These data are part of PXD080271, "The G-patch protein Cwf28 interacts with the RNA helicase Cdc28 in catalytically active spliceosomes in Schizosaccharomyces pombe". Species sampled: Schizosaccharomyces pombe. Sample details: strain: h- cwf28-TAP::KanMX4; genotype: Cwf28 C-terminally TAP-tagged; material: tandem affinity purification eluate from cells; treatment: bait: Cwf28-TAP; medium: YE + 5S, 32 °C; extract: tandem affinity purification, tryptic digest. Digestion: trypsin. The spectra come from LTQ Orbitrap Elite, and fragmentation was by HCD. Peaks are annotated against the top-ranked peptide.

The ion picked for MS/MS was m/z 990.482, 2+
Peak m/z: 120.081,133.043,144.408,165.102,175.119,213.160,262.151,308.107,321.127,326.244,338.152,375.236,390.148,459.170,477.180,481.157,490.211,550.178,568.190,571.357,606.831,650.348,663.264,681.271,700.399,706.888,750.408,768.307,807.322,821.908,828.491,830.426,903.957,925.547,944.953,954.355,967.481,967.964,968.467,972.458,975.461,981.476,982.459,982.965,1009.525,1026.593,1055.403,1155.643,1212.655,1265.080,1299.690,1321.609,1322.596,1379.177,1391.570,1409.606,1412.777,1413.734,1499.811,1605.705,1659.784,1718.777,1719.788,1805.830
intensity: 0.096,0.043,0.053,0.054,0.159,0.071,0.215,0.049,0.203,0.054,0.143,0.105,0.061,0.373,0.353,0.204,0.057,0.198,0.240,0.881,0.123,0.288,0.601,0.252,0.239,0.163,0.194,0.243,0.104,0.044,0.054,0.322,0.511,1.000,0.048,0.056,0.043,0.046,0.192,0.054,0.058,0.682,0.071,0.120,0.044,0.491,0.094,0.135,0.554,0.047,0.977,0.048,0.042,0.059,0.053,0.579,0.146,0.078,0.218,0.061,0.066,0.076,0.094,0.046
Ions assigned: y(8) = 925.547, y(12) = 1299.690, y(5) = 571.357, precursor-H2O^2 = 981.476, b(5)-H2O = 663.264, b(12) = 1409.606, y(11) = 1212.655, y(16)^2 = 903.957, y(9) = 1026.593, y(15)^2 = 830.426, y(12)^2 = 650.348, b(5) = 681.271, b(6) = 768.307, b(4) = 568.190, y(6) = 700.399, y(14) = 1499.811, y(2) = 262.151, b(3) = 481.157, b(2) = 321.127, b(4)-H2O = 550.178, y(14)^2 = 750.408, y(13)^2 = 706.888, y(1) = 175.119, y(13) = 1412.777, y(10) = 1155.643, y(11)^2 = 606.831, y(3) = 375.236, b(7)-H2O = 807.322, imm. F = 120.081, VI internal = 213.160, y(7) = 828.491, FC[Carbamidomethyl] internal = 308.107, b(16) = 1805.830, y(15)-NH3^2 = 821.908, imm. C(cam) = 133.043
Plausible peptides: {"[Acetyl]-MFC[Carbamidomethyl]SISGETPKEPVISR": 0.99}
Modifications: acetylation on the N-terminus and carbamidomethylation on C3; Formula: C85H138N22O28S2; Taxon: Schizosaccharomyces pombe; Stretches of unproven order: P13-V14